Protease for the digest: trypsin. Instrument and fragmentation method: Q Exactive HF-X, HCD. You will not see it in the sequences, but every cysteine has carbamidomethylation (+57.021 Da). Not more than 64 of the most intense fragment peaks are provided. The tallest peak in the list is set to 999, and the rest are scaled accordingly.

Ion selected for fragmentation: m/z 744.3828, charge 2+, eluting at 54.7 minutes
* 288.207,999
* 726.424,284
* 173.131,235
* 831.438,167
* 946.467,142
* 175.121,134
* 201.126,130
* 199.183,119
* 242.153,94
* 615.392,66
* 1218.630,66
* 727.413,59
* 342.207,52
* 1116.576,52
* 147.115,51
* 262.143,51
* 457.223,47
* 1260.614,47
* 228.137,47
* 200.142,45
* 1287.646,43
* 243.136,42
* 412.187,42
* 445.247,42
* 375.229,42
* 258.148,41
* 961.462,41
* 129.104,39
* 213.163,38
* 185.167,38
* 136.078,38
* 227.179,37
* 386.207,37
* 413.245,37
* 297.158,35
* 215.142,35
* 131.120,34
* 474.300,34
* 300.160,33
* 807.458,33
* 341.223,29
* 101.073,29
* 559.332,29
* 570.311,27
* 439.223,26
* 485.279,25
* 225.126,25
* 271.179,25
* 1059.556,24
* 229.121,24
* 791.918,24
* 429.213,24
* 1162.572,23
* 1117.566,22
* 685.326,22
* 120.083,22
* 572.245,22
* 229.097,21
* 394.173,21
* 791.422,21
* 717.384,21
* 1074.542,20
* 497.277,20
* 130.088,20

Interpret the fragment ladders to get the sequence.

The precursor has m/z 744.3828 and charge 2+, which gives a neutral mass of 1486.751 Da.

The y ladder begins at 19.018 (water plus a proton) and is read from the C-terminus:
y1 147.115: +128.097 = K
y2 262.143: +115.028 = D
y3 375.229: +113.086 = L/I
y4 474.300: +99.071 = V
y? 831.438: +357.138 = a stretch that the mass alone does not identify
y? 946.467: +115.029 = D
y? 1059.556: +113.089 = L/I
y? 1116.576: +57.020 = G
y? 1287.646: +171.070 = a gap, perhaps G + N
Delta mass, final y ion to intact peptide (MH+): 200.11 = a gap, perhaps L/I + S, or T + V

b series (read from the N-terminus; start 1.007, a proton):
b2 201.126: +200.119 = a gap, perhaps L/I + S, or T + V
b3 258.148: +57.022 = G
b5 429.213: +171.065 = a gap, perhaps G + N

Between the cleavages of b 258.148 and y 1116.576, by the precursor mass: 114.04 = N

That gives [200.119 Da]GNGLD[357.138 Da]VLDK; these steps do not settle the rest. L = Leu or Ile.

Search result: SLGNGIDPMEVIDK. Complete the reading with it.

The gap of 200.119 is SL, calculated 200.116.
The gap of 357.138 is PME, calculated 357.136.
Calculated mass 1486.734 Da; observed 1486.751 Da.

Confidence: 0.99
Labelled peaks: 147.115 is y1 | 262.143 is y2 | 375.229 is y3 | 474.300 is y4 | 831.438 is y7 | 946.467 is y8 | 1059.556 is y9 | 1116.576 is y10 | 1287.646 is y12 | 201.126 is b2 | 258.148 is b3 | 429.213 is b5 | 129.104 is y1-18 | 130.088 is y1-17 | 412.187 is b5-17 | 173.131 is a2 | 229.097 is int. GNG
Likely interfering peptide: LIDALEDLDDVQK [z=2] - 227.179 is b2 | 342.207 is b3 | 413.245 is b4 | 717.384 is y6 | 961.462 is y8 | 1074.542 is y9 | 1260.614 is y11